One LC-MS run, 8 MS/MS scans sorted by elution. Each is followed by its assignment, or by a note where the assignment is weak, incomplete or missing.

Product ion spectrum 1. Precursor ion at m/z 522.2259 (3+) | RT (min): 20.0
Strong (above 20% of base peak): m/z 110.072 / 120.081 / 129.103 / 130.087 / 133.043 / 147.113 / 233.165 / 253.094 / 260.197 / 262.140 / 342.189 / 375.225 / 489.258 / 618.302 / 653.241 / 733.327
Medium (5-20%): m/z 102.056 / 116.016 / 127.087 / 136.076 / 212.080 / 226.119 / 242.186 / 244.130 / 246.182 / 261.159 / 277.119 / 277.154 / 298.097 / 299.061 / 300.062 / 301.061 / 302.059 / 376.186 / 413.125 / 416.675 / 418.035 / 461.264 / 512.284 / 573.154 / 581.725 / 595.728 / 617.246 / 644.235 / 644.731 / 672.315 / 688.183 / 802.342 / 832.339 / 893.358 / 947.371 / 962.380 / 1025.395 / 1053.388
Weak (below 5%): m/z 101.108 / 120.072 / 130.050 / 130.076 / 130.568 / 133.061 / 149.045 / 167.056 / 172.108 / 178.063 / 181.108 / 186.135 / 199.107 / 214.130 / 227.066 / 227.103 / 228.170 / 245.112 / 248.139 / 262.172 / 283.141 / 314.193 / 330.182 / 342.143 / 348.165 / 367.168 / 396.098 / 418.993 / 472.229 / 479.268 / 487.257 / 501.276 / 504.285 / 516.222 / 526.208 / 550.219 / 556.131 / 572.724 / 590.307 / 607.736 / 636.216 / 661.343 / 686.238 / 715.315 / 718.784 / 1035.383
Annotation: 101.108 imm. K, 102.056 imm. E, 110.072 imm. H, 120.081 imm. F, 129.103 y_1-H2O+, 130.087 y_1-NH3+, 133.043 imm. C(cam), 147.113 y_1+, 186.135 a_1+, 214.130 b_1+, 242.186 y_2-H2O+, 253.094 int HD, 260.197 y_2+, 277.119 int FE, 298.097 int C(+57.02)H, 314.193 a_2+, 342.189 b_2+, 367.168 b_5++, 375.225 y_3+, 413.125 int C(+57.02)HD, 416.675 y_6++, 461.264 a_3+, 472.229 b_3-NH3+, 489.258 b_3+, 512.284 y_4+, 516.222 parent-H2O+++, 526.208 int C(+57.02)HDL, 573.154 int DC(+57.02)C(+57.02)H, 590.307 a_4+, 595.728 b_8++, 618.302 b_4+, 644.235 b_9-H2O++, 644.731 b_9-NH3++, 653.241 b_9++, 672.315 y_5+, 715.315 b_5-H2O+, 733.327 b_5+, 832.339 y_6+, 893.358 b_6+, 947.371 y_7+, 1025.395 a_7+, 1035.383 b_7-H2O+, 1053.388 b_7+
Candidates:
1. (+57.02)-RQFEDC(+57.02)C(+57.02)HDLK, probability 85%
Formula: C63H97N21O22S2; Species: Clostridioides difficile; Observed mass: 1563.656 Da

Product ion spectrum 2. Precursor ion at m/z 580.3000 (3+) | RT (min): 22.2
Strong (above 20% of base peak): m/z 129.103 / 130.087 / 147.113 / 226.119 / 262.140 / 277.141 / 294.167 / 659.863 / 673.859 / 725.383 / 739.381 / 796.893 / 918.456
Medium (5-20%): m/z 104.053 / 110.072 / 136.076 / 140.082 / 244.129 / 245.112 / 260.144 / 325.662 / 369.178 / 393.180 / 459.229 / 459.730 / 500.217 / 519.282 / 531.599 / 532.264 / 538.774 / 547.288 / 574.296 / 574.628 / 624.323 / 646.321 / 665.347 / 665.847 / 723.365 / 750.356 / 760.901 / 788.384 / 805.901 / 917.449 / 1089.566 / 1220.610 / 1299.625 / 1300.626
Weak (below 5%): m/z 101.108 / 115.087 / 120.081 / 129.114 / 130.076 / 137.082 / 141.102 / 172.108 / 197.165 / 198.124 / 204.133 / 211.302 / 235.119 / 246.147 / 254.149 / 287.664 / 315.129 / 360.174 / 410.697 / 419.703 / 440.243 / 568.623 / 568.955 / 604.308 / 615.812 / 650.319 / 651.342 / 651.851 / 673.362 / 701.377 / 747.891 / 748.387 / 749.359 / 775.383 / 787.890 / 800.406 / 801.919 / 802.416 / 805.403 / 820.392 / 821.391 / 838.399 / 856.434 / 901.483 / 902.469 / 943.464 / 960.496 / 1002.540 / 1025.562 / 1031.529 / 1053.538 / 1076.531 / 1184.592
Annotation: 101.108 imm. K, 104.053 imm. M, 110.072 imm. H, 129.103 y_1-H2O+, 129.114 imm. R, 130.087 y_1-NH3+, 147.113 y_1+, 198.124 int PQ-CO, 226.119 int PQ, 244.129 y_2-H2O+, 245.112 y_2-NH3+, 254.149 int PGV, 260.144 b_4++, 262.140 y_2+, 277.141 b_2-NH3+, 294.167 b_2+, 325.662 b_5++, 360.174 b_6-H2O++, 369.178 b_6++, 393.180 y_3+, 410.697 b_7-H2O++, 419.703 b_7++, 500.217 int PGVMD, 519.282 b_4+, 538.774 b_9-NH3++, 547.288 b_9++, 574.296 parent-H2O+++, 574.628 parent-NH3+++, 615.812 b_11-NH3++, 624.323 b_11++, 646.321 y_6+, 650.319 b_5+, 665.347 b_12-NH3++, 665.847 b_12-NH3++ isotope, 673.859 b_12++, 723.365 y_13++, 739.381 b_13++, 787.890 b_14-H2O++, 788.384 b_14-NH3++, 796.893 b_14++, 802.416 y_7+, 820.392 b_7-H2O+, 838.399 b_7+, 901.483 y_8+, 1002.540 y_9+, 1076.531 b_9-NH3+, 1089.566 y_10+, 1220.610 y_11+
Candidates:
1. HRPQMSTVRPGVMDK, probability 99%
Formula: C72H123N25O21S2; Species: Clostridioides difficile; Observed mass: 1737.878 Da

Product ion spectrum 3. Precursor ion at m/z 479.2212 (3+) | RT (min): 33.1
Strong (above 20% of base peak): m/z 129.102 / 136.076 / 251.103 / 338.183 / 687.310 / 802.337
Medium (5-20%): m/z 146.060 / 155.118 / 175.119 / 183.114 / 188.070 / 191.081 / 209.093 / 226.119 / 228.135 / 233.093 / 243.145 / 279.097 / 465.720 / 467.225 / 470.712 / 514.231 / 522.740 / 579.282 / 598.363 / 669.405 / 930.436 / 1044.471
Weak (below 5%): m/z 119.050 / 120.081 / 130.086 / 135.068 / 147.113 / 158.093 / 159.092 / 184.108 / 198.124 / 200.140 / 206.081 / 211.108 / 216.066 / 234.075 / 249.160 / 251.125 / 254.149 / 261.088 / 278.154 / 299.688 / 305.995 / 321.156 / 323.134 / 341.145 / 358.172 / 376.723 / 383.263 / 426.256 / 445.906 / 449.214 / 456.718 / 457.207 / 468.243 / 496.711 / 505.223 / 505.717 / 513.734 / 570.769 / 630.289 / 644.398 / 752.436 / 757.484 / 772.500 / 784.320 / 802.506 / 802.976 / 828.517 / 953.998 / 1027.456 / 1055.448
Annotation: 136.076 imm. Y, 158.093 y_1-NH3+, 175.119 y_1+, 200.140 int IN-CO, 228.135 int IN, 243.145 int NK, 251.103 a_2+, 261.088 b_2-H2O+, 279.097 b_2+, 321.156 y_2-NH3+, 338.183 y_2+, 358.172 int NKN(+0.98), 449.214 y_3-H2O+, 456.718 y_7-H2O++, 457.207 y_7-NH3++, 465.720 y_7++, 467.225 y_3+, 513.734 y_8-H2O++, 514.231 y_8-NH3++, 522.740 y_8++, 570.769 y_9-NH3++, 579.282 y_9++, 630.289 y_4+, 687.310 y_5+, 784.320 y_6-H2O+, 802.337 y_6+, 930.436 y_7+, 1027.456 y_8-NH3+, 1044.471 y_8+
Candidates:
1. DYINKN(+0.98)GYEYR, probability 99%
Formula: C64H90N16O22; Species: Clostridioides difficile; Observed mass: 1434.642 Da

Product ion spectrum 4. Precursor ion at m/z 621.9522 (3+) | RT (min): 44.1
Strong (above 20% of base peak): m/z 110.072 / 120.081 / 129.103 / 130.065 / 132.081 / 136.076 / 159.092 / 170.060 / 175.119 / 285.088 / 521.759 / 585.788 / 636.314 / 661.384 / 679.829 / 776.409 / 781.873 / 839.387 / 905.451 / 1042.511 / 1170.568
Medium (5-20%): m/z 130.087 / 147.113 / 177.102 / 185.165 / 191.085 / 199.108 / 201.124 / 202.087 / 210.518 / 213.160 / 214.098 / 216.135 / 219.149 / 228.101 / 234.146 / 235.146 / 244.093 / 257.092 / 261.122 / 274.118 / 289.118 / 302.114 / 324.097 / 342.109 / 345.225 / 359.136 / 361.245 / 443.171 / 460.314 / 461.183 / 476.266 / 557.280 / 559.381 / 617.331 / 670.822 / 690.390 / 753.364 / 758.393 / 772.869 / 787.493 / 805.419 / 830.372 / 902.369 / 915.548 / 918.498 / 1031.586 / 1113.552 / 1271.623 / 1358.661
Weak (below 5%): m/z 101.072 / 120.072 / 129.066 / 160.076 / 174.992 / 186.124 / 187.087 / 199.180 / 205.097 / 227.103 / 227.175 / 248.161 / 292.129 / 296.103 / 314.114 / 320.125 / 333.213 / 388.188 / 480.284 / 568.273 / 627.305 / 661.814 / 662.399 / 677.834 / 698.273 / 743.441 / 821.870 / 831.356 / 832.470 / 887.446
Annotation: 101.072 int GA-CO, 110.072 imm. H, 120.081 imm. F, 129.066 int GA, 159.092 imm. W, 175.119 y_1+, 177.102 int GF-CO, 205.097 int GF, 274.118 a_2+, 292.129 int GFS, 302.114 b_2+, 320.125 int DGF, 345.225 y_3+, 359.136 b_3+, 476.266 y_4+, 521.759 y_8++, 557.280 y_9++, 585.788 y_10++, 627.305 y_11-H2O++, 636.314 y_11++, 661.384 y_5+, 670.822 y_12-H2O++, 679.829 y_12++, 753.364 y_13++, 758.393 y_6-H2O+, 772.869 y_14-H2O++, 776.409 y_6+, 781.873 y_14++, 839.387 y_15++, 887.446 y_7-H2O+, 905.451 y_7+, 1042.511 y_8+, 1113.552 y_9+, 1170.568 y_10+, 1271.623 y_11+, 1358.661 y_12+
Candidates:
1. WDGFSTGAHEDK(+57.02)MGIR, probability 90%
Formula: C80H118N24O26S; Species: Clostridioides difficile; Observed mass: 1862.835 Da

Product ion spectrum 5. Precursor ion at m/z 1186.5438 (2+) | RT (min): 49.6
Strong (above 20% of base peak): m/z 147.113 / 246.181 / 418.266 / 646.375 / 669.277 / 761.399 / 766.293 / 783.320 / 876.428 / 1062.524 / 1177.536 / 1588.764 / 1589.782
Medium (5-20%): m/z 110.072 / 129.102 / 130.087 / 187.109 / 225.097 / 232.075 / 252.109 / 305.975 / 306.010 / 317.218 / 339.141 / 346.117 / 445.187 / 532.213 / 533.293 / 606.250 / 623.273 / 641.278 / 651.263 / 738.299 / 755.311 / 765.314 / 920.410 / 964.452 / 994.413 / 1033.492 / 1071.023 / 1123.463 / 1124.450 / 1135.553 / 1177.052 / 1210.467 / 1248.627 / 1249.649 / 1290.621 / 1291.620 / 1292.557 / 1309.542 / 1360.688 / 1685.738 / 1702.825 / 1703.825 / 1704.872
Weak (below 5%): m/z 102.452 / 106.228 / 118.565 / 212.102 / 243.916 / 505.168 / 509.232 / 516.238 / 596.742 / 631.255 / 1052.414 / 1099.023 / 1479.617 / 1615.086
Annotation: 110.072 imm. H, 129.102 y_1-H2O+, 130.087 y_1-NH3+, 147.113 y_1+, 187.109 int VS, 212.102 int NP, 225.097 int SH, 232.075 b_2+, 246.181 y_2+, 252.109 int HN, 317.218 y_3+, 339.141 int SHN, 346.117 b_4+, 418.266 y_4+, 445.187 b_5+, 532.213 b_6+, 533.293 y_5+, 596.742 b_12-H2O++, 641.278 a_7+, 646.375 y_6+, 651.263 b_7-H2O+, 669.277 b_7+, 761.399 y_7+, 765.314 b_8-H2O+, 766.293 b_8-NH3+, 783.320 b_8+, 876.428 y_8+, 994.413 b_10+, 1033.492 y_20-NH3++, 1062.524 y_10+, 1123.463 b_11+, 1177.052 parent-H2O++, 1177.536 parent-NH3++, 1248.627 y_12+, 1309.542 b_13+, 1588.764 y_15+, 1702.825 y_16+, 1703.825 y_16+ isotope
Candidates:
1. C(+57.02)AGGVSHNPNESVSVDDLDTAVK as its M+1 isotope, probability 99%
Formula: C96H155N29O39S; Species: Clostridioides difficile; Observed mass: 2371.073 Da (M+1 peak)

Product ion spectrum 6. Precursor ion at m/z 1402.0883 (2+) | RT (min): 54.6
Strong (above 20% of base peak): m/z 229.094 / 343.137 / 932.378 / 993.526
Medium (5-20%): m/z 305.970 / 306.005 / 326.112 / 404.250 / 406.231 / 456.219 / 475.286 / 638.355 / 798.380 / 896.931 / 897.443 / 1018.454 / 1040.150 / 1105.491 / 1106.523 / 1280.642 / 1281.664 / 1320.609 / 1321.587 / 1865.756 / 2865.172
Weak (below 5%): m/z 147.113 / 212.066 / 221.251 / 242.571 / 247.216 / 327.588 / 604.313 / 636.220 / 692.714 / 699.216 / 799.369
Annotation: 147.113 y_1+, 212.066 b_2-NH3+, 229.094 b_2+, 326.112 b_3-NH3+, 343.137 b_3+, 404.250 y_4+, 456.219 b_4+, 475.286 y_5+, 638.355 y_6+, 798.380 y_7+, 1018.454 y_9+, 1105.491 y_10+, 1320.609 y_12+
Candidates:
1. NNNLNC(+57.02)AATNC(+57.02)AYNTSGYC(+57.02)YAGSIK as its M+2 isotope, probability 55%
2. NNNLNC(+57.02)AATNC(+57.02)AYN(+0.98)TSGYC(+57.02)YAGSIK as its M+1 isotope, probability 20%
3. NNNLN(+0.98)C(+57.02)AATNC(+57.02)AYNTSGYC(+57.02)YAGSIK as its M+1 isotope, probability 5%
4. NNNLNC(+57.02)AATN(+0.98)C(+57.02)AYNTSGYC(+57.02)YAGSIK as its M+1 isotope, probability 5%
Species: Clostridioides difficile; Observed mass: 2802.162 Da (M+2 peak)

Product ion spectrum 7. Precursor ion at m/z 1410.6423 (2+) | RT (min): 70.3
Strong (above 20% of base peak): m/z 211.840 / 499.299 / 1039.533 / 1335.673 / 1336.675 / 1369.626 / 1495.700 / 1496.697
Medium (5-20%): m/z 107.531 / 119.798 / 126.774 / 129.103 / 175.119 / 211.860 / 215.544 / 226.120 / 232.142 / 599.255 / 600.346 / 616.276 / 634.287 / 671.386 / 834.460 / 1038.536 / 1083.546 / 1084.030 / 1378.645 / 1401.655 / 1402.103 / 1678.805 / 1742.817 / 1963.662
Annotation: 175.119 y_1+, 232.142 y_2+, 499.299 y_5+, 600.346 y_6+, 616.276 b_5-H2O+, 634.287 b_5+, 671.386 y_7+, 834.460 y_8+, 1038.536 y_10+, 1039.533 y_10+ isotope, 1335.673 y_13+, 1336.675 y_13+ isotope, 1495.700 y_14+, 1496.697 y_14+ isotope
Candidates:
1. EFNKDNETVM(+15.99)VC(+57.02)PAEGFYATPGLGR as its M+2 isotope, probability 70%
2. EFNKDN(+0.98)ETVM(+15.99)VC(+57.02)PAEGFYATPGLGR as its M+1 isotope, probability 15%
Species: Clostridioides difficile; Observed mass: 2819.270 Da (M+2 peak)

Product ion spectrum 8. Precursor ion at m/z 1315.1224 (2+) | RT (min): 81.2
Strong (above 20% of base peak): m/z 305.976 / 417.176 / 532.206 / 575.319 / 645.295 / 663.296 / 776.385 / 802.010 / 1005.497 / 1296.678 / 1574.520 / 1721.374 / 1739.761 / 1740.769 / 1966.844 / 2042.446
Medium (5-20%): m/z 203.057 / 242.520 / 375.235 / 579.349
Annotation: 375.235 y_3+, 575.319 y_5+, 645.295 b_6-H2O+, 663.296 b_6+, 776.385 b_7+, 1005.497 y_9+, 1739.761 y_16+, 1740.769 y_16+ isotope
Candidates:
1. IDSM(+15.99)TVLIGGAEYQESDIDAELSR as its M+1 isotope, probability 90%
Formula: C110H178N28O44S; Species: Clostridioides difficile; Observed mass: 2628.230 Da (M+1 peak)

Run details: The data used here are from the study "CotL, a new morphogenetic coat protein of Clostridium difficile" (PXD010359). Source species: Clostridioides difficile 630. The sample: strain: 630; material: spores; extract: total spore proteins, urea 8 M. The protease used was trypsin. Run on Q Exactive HF, fragmented with HCD.